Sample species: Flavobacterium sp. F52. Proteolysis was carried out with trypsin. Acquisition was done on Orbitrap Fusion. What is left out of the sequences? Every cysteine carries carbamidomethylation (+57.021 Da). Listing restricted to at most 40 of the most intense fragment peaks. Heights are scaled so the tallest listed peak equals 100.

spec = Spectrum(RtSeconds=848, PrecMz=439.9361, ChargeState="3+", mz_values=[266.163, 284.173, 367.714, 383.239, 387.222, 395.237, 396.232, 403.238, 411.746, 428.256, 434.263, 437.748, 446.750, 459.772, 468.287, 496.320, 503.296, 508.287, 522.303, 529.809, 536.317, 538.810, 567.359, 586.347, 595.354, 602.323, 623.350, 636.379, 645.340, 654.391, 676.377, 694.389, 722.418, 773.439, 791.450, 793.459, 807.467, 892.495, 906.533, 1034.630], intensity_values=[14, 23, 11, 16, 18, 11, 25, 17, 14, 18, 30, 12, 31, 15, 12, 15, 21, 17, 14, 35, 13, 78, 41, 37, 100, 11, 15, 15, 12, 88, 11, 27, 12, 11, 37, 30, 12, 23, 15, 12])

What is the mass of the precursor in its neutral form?
1316.786 Da, obtained as 3 × (m/z − 1.00728).

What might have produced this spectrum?
KLALTHSALVHK, 0.99

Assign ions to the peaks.
y2 at 284.173, y3 at 383.239, y4 at 496.320, y5 at 567.359, y6 at 654.391, y7 at 791.450, y7²⁺ at 396.232, y8 at 892.495, y8²⁺ at 446.750, y9²⁺ at 503.296, y10²⁺ at 538.810, y11²⁺ at 595.354, b8²⁺ at 411.746, b9²⁺ at 468.287, b10 at 1034.630, b11²⁺ at 586.347, y6-H2O at 636.379, y7-H2O at 773.439, y7-H2O²⁺ at 387.222, y8-H2O²⁺ at 437.748, y10-H2O²⁺ at 529.809, b7-NH3²⁺ at 367.714, b8-NH3²⁺ at 403.238, b9-NH3²⁺ at 459.772, parent-NH3³⁺ at 434.263

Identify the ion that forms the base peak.
The peak at m/z 595.354 comes from y11²⁺, that is, the last 11 residues (LALTHSALVHK), charge 2+.

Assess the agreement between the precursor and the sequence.
Theory gives m/z 439.9382; the error is then -4.8 ppm.